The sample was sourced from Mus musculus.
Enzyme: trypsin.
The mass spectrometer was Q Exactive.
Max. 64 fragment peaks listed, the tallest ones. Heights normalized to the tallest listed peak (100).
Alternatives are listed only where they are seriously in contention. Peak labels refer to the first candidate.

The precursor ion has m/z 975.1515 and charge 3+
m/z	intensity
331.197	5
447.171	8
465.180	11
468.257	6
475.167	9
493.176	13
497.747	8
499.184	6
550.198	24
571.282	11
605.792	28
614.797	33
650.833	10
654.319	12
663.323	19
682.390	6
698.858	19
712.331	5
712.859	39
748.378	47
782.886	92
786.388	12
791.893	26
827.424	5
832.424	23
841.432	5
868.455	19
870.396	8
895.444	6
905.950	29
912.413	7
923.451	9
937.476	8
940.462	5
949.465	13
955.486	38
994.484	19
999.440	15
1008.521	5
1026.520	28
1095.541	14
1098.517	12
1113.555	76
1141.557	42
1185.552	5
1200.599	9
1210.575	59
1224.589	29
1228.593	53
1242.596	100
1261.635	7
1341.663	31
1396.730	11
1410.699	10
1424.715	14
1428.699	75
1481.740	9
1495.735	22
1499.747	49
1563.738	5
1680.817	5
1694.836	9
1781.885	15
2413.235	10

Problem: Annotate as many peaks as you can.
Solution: 331.197 is y3, 468.257 is y4, 682.390 is y6, 868.455 is y8, 955.486 is y9, 1026.520 is y10, 1113.555 is y11, 1242.596 is y12, 1341.663 is y13, 1428.699 is y14, 1499.747 is y15, 1261.635 is y24++, 786.388 is b6, 923.451 is b7, 994.484 is b8, 497.747 is b8++, 1141.557 is b9, 571.282 is b9++, 1228.593 is b10, 614.797 is b10++, 663.323 is b11++, 1424.715 is b12, 712.859 is b12++, 1495.735 is b13, 748.378 is b13++, 791.893 is b14++, 841.432 is b15++, 905.950 is b16++, 949.465 is b17++, 937.476 is y9-H2O, 1008.521 is y10-H2O, 1095.541 is y11-H2O, 1224.589 is y12-H2O, 1410.699 is y14-H2O, 1210.575 is b10-H2O, 605.792 is b10-H2O++, 654.319 is b11-H2O++, 782.886 is b14-H2O++, 832.424 is b15-H2O++, 940.462 is b17-H2O++, 1200.599 is a10

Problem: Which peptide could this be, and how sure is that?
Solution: TYHDLRHAFSPVASVESASGETLHSPK
Confidence: 99%

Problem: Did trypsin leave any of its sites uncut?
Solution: Number missed: 1, directly after R6.

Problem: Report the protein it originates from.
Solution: Alpha-2-HS-glycoprotein (Ahsg, P29699), residues 296 to 322.

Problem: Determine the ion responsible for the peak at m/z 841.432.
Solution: Peak at m/z 841.432, assigned b15++: the first 15 residues (TYHDLRHAFSPVASV), charge 2+.

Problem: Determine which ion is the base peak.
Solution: The ion observed at m/z 1242.596 is y12. It represents the last 12 residues (ESASGETLHSPK), charge 1+.